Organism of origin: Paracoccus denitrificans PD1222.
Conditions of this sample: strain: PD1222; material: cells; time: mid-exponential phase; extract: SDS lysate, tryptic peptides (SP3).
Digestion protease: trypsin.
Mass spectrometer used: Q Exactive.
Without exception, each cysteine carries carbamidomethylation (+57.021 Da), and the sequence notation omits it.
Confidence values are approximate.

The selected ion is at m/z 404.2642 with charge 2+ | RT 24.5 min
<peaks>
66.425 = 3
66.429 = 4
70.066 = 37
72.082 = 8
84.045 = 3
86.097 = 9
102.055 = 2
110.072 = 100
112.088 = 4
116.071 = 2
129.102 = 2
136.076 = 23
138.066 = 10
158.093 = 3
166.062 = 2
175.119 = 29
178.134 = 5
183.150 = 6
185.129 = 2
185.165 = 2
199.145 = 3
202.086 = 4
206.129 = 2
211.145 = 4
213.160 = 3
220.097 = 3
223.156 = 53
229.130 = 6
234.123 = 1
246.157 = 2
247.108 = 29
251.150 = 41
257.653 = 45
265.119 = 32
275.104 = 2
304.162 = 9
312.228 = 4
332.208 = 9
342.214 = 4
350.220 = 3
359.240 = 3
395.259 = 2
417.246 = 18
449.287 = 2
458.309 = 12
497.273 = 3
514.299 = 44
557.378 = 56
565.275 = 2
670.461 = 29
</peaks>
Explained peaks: immonium V = 72.082, immonium L/I = 86.097, immonium H = 110.072, immonium R-NH3 = 112.088, y1-NH3 = 158.093, y1 = 175.119, internal IA = 185.129, internal LV-CO = 185.165, internal VV = 199.145, internal LV = 213.160, a2 = 223.156, y2-NH3 = 229.130, y2 = 246.157, b2 = 251.150, internal LVV = 312.228, b3-H2O = 332.208, y3-NH3 = 342.214, b3 = 350.220, y3 = 359.240, parent-H2O^2 = 395.259, b4 = 449.287, y4 = 458.309, y5 = 557.378, y6 = 670.461
Sequence: HLVVIAR - 99%
Modified residues: none; Monoisotopic mass: 806.5127 Da; Explained intensity: 57%; Cleavages seen: 6 of 6; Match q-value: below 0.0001; From protein: Methylisocitrate lyase (Pden_1346, A1B1Q6); Stretches of unproven order: none